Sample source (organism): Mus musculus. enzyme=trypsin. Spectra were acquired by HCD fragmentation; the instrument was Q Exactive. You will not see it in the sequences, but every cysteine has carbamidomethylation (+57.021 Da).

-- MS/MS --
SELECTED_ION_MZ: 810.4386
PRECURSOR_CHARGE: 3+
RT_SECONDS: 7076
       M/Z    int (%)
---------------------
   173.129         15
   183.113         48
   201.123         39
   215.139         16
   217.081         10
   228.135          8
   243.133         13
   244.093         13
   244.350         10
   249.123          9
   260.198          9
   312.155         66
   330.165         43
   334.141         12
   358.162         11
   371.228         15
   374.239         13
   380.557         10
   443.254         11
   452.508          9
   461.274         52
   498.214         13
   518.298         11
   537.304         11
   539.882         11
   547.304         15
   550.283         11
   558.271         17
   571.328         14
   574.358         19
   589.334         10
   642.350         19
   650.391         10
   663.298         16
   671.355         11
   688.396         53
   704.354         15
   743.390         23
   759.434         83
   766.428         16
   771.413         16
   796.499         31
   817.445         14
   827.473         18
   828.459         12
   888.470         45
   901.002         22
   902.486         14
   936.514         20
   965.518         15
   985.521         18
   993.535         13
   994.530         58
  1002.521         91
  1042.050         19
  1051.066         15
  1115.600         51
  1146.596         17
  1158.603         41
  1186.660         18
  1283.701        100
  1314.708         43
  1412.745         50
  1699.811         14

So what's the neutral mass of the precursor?
The expression (m/z − 1.00728) × 3 evaluates to 2428.294 Da.

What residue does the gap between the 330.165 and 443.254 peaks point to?
The gap is 113.089, which matches leucine or isoleucine (L/I), residue mass 113.084.

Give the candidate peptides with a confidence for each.
1. ISELDAFLKEPALNEANLSNLK, probability 99%

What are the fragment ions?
{"173.129": "a2", "183.113": "b2-H2O", "201.123": "b2", "215.139": "internal EL-CO", "217.081": "internal SE", "228.135": "internal LN", "243.133": "internal EL", "244.093": "internal NE", "260.198": "y2", "312.155": "b3-H2O", "330.165": "b3", "334.141": "internal DAF", "358.162": "internal ELD", "371.228": "internal LKE", "374.239": "y3", "443.254": "b4", "461.274": "y4", "518.298": "internal FLKE", "558.271": "b5", "574.358": "y5", "642.350": "y12^2+", "688.396": "y6", "759.434": "y7", "771.413": "b14^2+", "827.473": "y15^2+", "888.470": "y8", "901.002": "y16^2+", "936.514": "y17^2+", "985.521": "y18-NH3^2+", "1002.521": "y9", "1042.050": "y19-NH3^2+", "1115.600": "y10", "1146.596": "b10", "1158.603": "y21^2+", "1186.660": "y11", "1283.701": "y12", "1314.708": "b12", "1412.745": "y13"}

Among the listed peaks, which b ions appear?
b2, b3, b4, b5, b10, b12 and b14.

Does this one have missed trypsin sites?
Number missed: 1, directly after K9.

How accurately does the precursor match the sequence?
A theoretical m/z of 810.4356 puts the error at +3.7 ppm.

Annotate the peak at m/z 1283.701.
At m/z 1283.701 the ion is y12, which denotes the last 12 residues (PALNEANLSNLK), charge 1+.